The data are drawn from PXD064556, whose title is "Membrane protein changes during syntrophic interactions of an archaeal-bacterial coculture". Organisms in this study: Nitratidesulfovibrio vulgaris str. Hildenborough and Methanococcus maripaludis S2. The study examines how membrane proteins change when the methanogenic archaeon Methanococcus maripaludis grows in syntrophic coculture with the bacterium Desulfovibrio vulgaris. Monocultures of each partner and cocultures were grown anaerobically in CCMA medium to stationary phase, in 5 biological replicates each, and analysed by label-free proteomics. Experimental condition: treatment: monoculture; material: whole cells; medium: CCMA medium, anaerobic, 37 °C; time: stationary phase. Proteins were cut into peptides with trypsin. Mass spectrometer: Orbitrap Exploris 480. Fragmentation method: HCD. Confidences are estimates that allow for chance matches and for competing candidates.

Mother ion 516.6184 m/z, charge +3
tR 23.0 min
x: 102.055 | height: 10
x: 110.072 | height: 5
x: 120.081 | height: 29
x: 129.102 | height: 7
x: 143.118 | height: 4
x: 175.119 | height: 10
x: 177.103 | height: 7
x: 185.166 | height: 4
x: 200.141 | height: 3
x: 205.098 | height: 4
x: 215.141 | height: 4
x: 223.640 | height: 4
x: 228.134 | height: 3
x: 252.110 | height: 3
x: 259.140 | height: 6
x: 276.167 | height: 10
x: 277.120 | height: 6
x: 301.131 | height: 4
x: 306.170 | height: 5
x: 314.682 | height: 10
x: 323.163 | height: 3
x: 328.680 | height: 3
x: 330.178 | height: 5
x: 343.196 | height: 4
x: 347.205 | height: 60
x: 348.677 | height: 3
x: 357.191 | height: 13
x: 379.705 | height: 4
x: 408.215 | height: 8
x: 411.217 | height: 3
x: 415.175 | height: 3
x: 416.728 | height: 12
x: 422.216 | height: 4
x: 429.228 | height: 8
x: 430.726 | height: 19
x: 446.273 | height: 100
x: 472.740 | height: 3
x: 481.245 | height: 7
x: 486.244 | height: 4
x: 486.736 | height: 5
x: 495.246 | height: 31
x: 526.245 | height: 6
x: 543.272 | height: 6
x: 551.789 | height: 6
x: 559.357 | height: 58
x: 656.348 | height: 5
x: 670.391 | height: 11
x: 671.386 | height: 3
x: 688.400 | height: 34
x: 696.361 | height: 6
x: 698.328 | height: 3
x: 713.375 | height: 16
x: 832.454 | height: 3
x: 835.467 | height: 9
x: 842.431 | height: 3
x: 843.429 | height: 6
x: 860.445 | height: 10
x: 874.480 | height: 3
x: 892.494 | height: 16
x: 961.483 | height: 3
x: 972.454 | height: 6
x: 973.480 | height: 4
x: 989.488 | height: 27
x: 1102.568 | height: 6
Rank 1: KYHNLGFEIVATR
Match confidence: 0.99
Calculated mass: 1546.8256 Da | Bonds covered: 10 of 12 | Neutral mass: 1546.833 Da | Residues the ladder does not order: K1-H3
Identified fragments: y1+ = 175.119 | y2+ = 276.167 | y3+ = 347.205 | y4+ = 446.273 | y4++ = 223.640 | y5+ = 559.357 | y6+ = 688.400 | y7+ = 835.467 | y8+ = 892.494 | b3+ = 429.228 | b4+ = 543.272 | b5+ = 656.348 | b5++ = 328.680 | b6+ = 713.375 | b6++ = 357.191 | b7+ = 860.445 | b7++ = 430.726 | b8+ = 989.488 | b8++ = 495.246 | b9+ = 1102.568 | b9++ = 551.789 | y2-NH3+ = 259.140 | y3-NH3+ = 330.178 | y6-H2O+ = 670.391 | y8-H2O+ = 874.480 | b3-H2O+ = 411.217 | b4-NH3+ = 526.245 | b6-NH3++ = 348.677 | b7-H2O+ = 842.431 | b7-NH3++ = 422.216 | b8-NH3+ = 972.454 | b8-H2O++ = 486.244 | b8-NH3++ = 486.736 | a7+ = 832.454 | internal GF-CO = 177.103 | internal NL-CO = 200.141 | internal GF = 205.098 | internal NL = 228.134 | internal HN = 252.110 | internal FE = 277.120 | internal YH = 301.131 | internal YHN = 415.175 | imm(E) = 102.055 | imm(H) = 110.072 | imm(F) = 120.081